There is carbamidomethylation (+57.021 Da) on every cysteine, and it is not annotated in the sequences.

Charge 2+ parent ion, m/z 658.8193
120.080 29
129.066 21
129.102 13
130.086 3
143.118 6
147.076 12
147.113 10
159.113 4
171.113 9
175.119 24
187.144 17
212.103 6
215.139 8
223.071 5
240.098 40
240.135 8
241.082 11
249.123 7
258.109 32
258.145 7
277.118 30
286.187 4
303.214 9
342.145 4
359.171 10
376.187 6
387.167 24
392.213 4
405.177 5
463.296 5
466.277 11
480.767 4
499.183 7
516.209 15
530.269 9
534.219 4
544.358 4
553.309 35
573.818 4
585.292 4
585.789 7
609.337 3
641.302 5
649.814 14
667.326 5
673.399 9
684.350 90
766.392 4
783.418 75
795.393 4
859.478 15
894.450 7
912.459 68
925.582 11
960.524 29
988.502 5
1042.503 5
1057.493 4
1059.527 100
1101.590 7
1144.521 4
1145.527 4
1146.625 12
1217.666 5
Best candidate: EQFEVMSYKR
Confidence: 99%
Calculated mass: 1315.6231 Da | Bonds covered: 8 of 9 | From protein: Small ribosomal subunit protein uS10 (rpsJ, A5FMY2) | Position in protein: 62-71 | Organism: Flavobacterium johnsoniae | Neutral mass: 1315.624 Da | Order not shown by the fragments: E1-Q2
Fragment annotation:
y8: 1059.527
y5: 684.350
y6: 783.418
y7: 912.459
b2-H2O: 240.098
y4: 553.309
b2: 258.109
int(FE): 277.118
imm. F: 120.080
b3-H2O: 387.167
y1: 175.119
b4-H2O: 516.209
precursor-H2O^2: 649.814
y3: 466.277
b2-NH3: 241.082
y2: 303.214
y8^2: 530.269
y9-NH3^2: 585.789
int(FE-CO): 249.123
y7-H2O: 894.450
int(FEV): 376.187
y8-NH3: 1042.503
y5-NH3: 667.326
b3: 405.177
y6-NH3: 766.392
y9-H2O^2: 585.292
y2-NH3: 286.187
y6^2: 392.213
b4: 534.219

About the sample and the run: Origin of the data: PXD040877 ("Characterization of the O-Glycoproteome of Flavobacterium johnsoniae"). Sample from Flavobacterium johnsoniae UW101. The sample: strain: UW101; extract: SDS-PAGE gel bands, trypsin digest. The peptides come from proteins digested with trypsin. Instrument for these spectra: Orbitrap Fusion Lumos.